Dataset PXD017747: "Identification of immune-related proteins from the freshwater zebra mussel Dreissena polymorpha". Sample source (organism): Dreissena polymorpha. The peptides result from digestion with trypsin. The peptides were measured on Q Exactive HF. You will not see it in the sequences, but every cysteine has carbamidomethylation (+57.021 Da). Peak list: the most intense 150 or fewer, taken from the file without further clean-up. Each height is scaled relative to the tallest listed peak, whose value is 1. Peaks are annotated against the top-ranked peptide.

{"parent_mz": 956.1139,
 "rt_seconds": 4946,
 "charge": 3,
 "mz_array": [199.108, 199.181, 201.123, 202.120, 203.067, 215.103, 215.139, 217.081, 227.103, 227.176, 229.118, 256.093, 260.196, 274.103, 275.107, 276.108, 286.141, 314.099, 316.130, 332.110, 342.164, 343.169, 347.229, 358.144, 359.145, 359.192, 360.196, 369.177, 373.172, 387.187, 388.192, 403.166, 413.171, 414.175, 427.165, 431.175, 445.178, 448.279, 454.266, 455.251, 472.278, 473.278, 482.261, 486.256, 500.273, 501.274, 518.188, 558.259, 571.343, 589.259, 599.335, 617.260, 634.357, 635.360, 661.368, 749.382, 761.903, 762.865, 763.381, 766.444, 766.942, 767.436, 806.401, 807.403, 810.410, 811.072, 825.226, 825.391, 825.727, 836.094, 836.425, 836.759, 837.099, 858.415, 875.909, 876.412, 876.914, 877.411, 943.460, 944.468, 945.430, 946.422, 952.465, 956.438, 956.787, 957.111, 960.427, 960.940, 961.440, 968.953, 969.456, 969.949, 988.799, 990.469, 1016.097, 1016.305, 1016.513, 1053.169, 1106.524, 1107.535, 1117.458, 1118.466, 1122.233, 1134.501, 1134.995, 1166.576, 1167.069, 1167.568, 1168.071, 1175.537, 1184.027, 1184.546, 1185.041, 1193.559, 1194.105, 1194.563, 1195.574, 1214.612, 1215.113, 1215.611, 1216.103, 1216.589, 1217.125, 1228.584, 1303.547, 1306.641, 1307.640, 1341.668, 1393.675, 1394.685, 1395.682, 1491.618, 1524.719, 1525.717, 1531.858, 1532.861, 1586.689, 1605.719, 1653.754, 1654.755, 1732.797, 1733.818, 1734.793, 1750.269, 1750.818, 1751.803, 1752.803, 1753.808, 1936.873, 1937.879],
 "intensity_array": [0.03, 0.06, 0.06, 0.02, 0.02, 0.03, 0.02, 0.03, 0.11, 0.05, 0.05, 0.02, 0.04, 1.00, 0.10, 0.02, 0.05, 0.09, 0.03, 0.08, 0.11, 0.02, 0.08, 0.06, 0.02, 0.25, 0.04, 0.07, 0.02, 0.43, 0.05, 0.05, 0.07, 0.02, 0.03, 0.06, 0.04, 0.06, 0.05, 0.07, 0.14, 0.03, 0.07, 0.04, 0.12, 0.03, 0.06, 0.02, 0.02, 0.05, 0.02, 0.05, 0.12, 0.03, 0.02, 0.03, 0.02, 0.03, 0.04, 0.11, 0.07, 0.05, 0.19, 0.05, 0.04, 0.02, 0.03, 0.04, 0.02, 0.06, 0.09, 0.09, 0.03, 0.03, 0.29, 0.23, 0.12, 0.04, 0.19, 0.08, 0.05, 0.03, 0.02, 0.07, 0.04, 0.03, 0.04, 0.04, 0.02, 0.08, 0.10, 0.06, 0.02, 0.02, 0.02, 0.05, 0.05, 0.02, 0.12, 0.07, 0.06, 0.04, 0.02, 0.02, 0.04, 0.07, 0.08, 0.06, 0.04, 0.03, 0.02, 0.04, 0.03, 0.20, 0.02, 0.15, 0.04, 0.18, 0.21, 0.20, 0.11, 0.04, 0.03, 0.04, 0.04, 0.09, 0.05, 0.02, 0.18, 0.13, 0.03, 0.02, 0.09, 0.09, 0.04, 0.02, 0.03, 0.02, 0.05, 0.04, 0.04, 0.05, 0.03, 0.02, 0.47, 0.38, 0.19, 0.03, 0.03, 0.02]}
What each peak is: y2+ +LK at 260.196 | y3+ +S at 347.229 | y4+ +T at 448.279 | y5+ +W at 634.357 | y6+ +D at 749.382 | y7+ +G at 806.401 | y8+ +H at 943.460 | y9+ +Y at 1106.524 | y10+ +S at 1193.559 | y11+ +L at 1306.641 | y12+ +S at 1393.675 | y13+ +M at 1524.719 | y13++ at 762.865 | y14+ +E at 1653.754 | y15+ +P at 1750.818 | y15++ at 875.909 | y16+ +W at 1936.873 | y16++ at 968.953 | y19++ +DSE at 1134.501 | y20++ +V at 1184.027 | b3+ +TGD at 274.103 | b4+ +L at 387.187 | b5+ +I at 500.273 | b6+ +V at 599.335 | y10-H2O+ at 1175.537 | y15-H2O+ at 1732.797 | y16-NH3++ at 960.427 | b3-H2O+ at 256.093 | b4-H2O+ at 369.177 | b5-H2O+ at 482.261 | a4+ at 359.192 | a5+ at 472.278 | a6+ at 571.343 | internal PE-CO at 199.108 | internal LI-CO at 199.181 | internal SL at 201.123 | internal DS at 203.067 | internal VD at 215.103 | internal SE at 217.081 | internal PE at 227.103 | internal LI at 227.176 | internal DL at 229.118 | internal GDL at 286.141 | internal DSE-H2O at 314.099 | internal EW at 316.130 | internal DSE at 332.110 | internal PEM at 358.144 | internal VDSE at 431.175 | internal PEMS at 445.178 | internal DSEW at 518.188 | internal PEMSL at 558.259 | b3+ iso1 at 275.107 | b3+ iso2 at 276.108 | internal PEM iso1 at 359.145 | a4+ iso1 at 360.196 | b4+ iso1 at 388.192 | a5+ iso1 at 473.278 | b5+ iso1 at 501.274 | y5+ iso1 at 635.360 | y7+ iso1 at 807.403 | y15++ iso1 at 876.412 | y15++ iso2 at 876.914 | y15++ iso3 at 877.411 | y8+ iso1 at 944.468 | y16++ iso1 at 969.456 | y16++ iso2 at 969.949 | y9+ iso1 at 1107.535 | y19++ iso1 at 1134.995 | y10+ iso1 at 1194.563 | y10+ iso2 at 1195.574 | y11+ iso1 at 1307.640 | y12+ iso1 at 1394.685 | y12+ iso2 at 1395.682 | y13+ iso1 at 1525.717 | y14+ iso1 at 1654.755 | y16+ iso1 at 1937.879
Candidate sequences:
- TGDLIVDSEWPEMSLSYHGDWTSLK | 0.99
Mods: none
Monoisotopic mass: 2865.3167 Da
Share of listed intensity explained: 64%
Residues whose order the peaks leave open: T1-D3, D7-E9, L24-K25